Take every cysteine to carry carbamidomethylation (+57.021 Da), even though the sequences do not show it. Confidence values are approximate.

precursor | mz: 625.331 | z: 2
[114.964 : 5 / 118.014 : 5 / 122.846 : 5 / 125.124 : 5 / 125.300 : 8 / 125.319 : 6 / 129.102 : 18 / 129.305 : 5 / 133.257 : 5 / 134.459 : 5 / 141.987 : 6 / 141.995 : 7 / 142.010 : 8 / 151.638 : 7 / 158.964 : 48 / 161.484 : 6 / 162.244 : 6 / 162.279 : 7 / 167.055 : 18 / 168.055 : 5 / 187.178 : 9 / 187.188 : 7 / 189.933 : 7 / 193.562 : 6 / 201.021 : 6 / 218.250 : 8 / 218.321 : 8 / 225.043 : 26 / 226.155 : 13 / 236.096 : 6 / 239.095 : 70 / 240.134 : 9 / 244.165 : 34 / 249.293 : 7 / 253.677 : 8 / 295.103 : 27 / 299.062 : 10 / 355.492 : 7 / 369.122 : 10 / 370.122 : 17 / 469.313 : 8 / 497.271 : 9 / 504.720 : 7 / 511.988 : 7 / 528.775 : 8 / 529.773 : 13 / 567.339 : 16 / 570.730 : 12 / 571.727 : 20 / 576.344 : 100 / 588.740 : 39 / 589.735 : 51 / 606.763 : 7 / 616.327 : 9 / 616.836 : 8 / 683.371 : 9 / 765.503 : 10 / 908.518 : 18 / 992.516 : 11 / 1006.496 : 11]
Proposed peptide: no confident match
Neutral mass: 1248.647 Da

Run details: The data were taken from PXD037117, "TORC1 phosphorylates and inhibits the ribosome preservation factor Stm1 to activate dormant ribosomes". The study's record names Saccharomyces cerevisiae and Homo sapiens. Instrument for these spectra: Orbitrap Fusion Lumos.